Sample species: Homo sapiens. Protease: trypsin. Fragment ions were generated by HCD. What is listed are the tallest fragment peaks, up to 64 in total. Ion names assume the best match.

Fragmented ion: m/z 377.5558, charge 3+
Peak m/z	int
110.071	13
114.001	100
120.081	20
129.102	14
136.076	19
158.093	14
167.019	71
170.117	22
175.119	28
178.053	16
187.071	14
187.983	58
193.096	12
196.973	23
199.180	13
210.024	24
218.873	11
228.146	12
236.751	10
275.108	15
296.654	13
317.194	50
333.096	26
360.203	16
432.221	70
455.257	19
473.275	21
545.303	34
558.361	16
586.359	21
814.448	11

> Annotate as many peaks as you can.
175.119 [y1 +R], 317.194 [y3 +AA], 432.221 [y4 +D], 545.303 [y5 +L], 473.275 [b5], 586.359 [b6 +I], 158.093 [y1-NH3], 228.146 [y2-H2O], 814.448 [y8-H2O], 455.257 [b5-H2O], 558.361 [a6]

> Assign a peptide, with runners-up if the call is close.
- KGLSSILDAAR	almost certain

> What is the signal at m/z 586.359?
Identity of m/z 586.359: b6 - the first 6 residues (KGLSSI), charge 1+.